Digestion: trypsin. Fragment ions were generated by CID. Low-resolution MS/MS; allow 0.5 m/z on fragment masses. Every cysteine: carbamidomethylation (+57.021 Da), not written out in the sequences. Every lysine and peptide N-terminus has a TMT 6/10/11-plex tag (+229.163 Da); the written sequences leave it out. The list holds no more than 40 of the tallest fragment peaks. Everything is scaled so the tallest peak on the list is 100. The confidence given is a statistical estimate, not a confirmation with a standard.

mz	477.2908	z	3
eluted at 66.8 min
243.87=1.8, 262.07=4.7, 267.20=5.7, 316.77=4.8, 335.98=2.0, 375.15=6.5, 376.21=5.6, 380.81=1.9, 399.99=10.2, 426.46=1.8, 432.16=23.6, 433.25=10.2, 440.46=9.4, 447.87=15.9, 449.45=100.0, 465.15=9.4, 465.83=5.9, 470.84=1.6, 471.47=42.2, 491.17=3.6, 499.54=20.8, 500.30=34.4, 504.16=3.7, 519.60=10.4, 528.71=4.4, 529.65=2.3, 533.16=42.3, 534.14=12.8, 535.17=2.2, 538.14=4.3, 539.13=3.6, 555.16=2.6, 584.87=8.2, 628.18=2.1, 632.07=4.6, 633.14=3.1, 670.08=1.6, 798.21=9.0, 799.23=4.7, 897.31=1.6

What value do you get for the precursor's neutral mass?
1428.851 Da = 3 × (m/z − 1.00728).

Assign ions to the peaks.
m/z 262.07: y2 +SR
m/z 375.15: y3 +I
m/z 432.16: y4 +G
m/z 533.16: y5 +T
m/z 267.20: y5++
m/z 316.77: y6++ +V
m/z 555.16: b3 +ILV
m/z 399.99: b5++ +DQ
m/z 449.45: b6++ +V
m/z 500.30: b7++ +T
m/z 584.87: b9++ +GI
m/z 628.18: b10++ +S
m/z 440.46: b6-H2O++
m/z 471.47: parent-H2O+++
m/z 534.14: y5 13C

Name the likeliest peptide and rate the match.
1) ILVDQVTGISR: confident, 99%

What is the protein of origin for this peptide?
ELAV-like protein 2 (Elavl2, Q60899), residues 156 to 166.

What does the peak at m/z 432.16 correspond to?
The peak at m/z 432.16 is the ion y4, which here means the last 4 residues (GISR), charge 1+.

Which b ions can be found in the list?
b3, b5, b6, b7, b9 and b10.